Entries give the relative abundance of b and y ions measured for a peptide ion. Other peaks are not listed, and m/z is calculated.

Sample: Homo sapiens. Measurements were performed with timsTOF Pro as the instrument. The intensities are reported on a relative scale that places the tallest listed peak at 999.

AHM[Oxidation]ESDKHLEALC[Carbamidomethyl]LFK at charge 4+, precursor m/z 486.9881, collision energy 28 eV
(209.10,317) b2
(294.18,601) y2
(356.14,731) b3
(407.27,520) y3
(476.70,999) b8(2+)
(533.24,869) b9(2+)
(565.80,779) y9(2+)
(567.30,999) y4
(597.76,910) b10(2+)
(633.28,885) b11(2+)
(680.38,471) y5
(687.24,179) b6
(689.82,447) b12(2+)
(751.42,479) y6
(815.34,211) b7
(880.46,89) y7
(993.54,179) y8

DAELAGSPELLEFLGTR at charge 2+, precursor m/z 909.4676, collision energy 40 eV
(276.17,556) y2
(316.11,999) b3
(333.19,584) y3
(429.20,990) b4
(446.27,94) y4
(500.24,500) b5
(557.26,923) b6
(593.34,773) y5
(644.29,509) b7
(722.38,877) y6
(741.34,198) b8
(835.47,368) y7
(870.38,113) b9
(948.55,386) y8
(983.47,481) b10
(1077.59,368) y9
(1096.55,349) b11
(1174.65,368) y10
(1225.59,519) b12
(1261.68,452) y11
(1318.70,320) y12
(1389.74,415) y13

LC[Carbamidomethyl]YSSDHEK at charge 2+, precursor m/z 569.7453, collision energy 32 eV
(274.12,265) b2
(276.16,116) y2
(413.21,339) y3
(524.22,125) b4
(528.24,242) y4
(615.27,279) y5
(702.31,920) y6
(865.37,999) y7
(1025.40,270) y8

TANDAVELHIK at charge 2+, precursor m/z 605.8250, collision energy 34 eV
(397.26,530) y3
(473.20,469) b5
(510.34,999) y4
(639.38,284) y5
(738.45,950) y6
(809.49,123) y7
(814.39,691) b8
(924.51,740) y8
(1038.56,679) y9

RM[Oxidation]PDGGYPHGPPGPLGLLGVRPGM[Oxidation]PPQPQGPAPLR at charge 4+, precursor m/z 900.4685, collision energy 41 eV
(304.14,449) b2
(397.17,302) b7(2+)
(514.22,651) b9(2+)
(516.22,495) b4
(542.74,568) b10(2+)
(579.32,687) y11(2+)
(591.26,541) b11(2+)
(610.37,339) y6
(668.30,806) b13(2+)
(793.33,605) b7
(835.48,522) y8
(885.98,999) y17(2+)
(993.01,257) b20(2+)
(1027.44,788) b9
(1027.57,101) y20(2+)
(1071.06,110) b21(2+)
(1084.46,321) b10
(1209.68,486) y24(2+)
(1258.20,211) y25(2+)
(1286.71,119) y26(2+)
(1335.59,229) b13

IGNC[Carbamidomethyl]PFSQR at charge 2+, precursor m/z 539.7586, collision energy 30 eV
(285.16,312) b3
(303.18,191) y2
(390.21,402) y3
(445.19,139) b4
(537.28,361) y4
(634.33,999) y5
(794.36,173) y6
(908.40,177) y7
(965.43,579) y8

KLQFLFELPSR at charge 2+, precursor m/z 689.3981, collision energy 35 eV
(359.20,638) y3
(370.24,472) b3
(472.29,694) y4
(517.31,721) b4
(601.33,823) y5
(630.40,435) b5
(748.40,999) y6
(777.47,389) b6
(861.48,712) y7
(906.51,435) b7
(1008.55,638) y8
(1019.59,435) b8
(1136.61,666) y9
(1249.69,240) y10

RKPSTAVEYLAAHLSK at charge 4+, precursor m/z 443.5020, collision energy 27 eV
(234.14,560) y2
(278.17,810) y5(2+)
(285.20,603) b2
(321.19,560) b6(2+)
(347.23,413) y3
(370.23,95) y7(2+)
(370.72,723) b7(2+)
(382.26,474) b3
(435.25,629) b8(2+)
(451.76,603) y8(2+)
(469.29,646) b4
(484.29,784) y4
(516.78,276) b9(2+)
(555.32,732) y5
(570.34,241) b5
(626.36,999) y6
(641.37,853) b6
(739.45,465) y7
(740.44,680) b7
(769.43,439) b14(2+)
(869.48,568) b8
(902.51,181) y8
(1031.55,95) y9
(1032.55,542) b9

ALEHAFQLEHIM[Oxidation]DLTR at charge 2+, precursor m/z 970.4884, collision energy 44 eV
(389.25,333) y3
(451.23,763) b4
(522.27,451) b5
(651.31,462) y5
(669.34,999) b6
(901.46,290) y7
(1039.52,107) b9
(1176.58,473) b10
(1551.73,269) b13

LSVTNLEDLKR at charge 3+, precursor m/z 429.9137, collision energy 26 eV
(201.12,124) b2
(303.21,163) y2
(387.23,386) y6(2+)
(416.30,262) y3
(494.77,351) y8(2+)
(515.28,406) b5
(531.32,514) y4
(557.31,213) b10(2+)
(587.82,49) y10(2+)
(628.37,168) b6
(660.37,999) y5
(757.41,49) b7
(773.45,371) y6
(872.44,148) b8
(887.49,668) y7
(985.52,148) b9
(988.54,307) y8

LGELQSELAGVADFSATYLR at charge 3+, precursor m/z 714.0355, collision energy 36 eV
(288.20,358) y2
(300.16,248) b3
(413.24,167) b4
(451.27,214) y3
(541.30,237) b5
(552.31,814) y4
(623.35,468) y5
(628.33,312) b6
(692.37,219) y13(2+)
(710.38,999) y6
(757.37,670) b7
(857.45,352) y7
(864.43,156) y16(2+)
(870.46,58) b8
(941.49,237) b9
(972.48,462) y8
(998.52,468) b10
(1043.52,410) y9
(1097.58,133) b11
(1168.62,139) b12
(1199.61,231) y11
(1283.65,127) b13
(1383.73,133) y13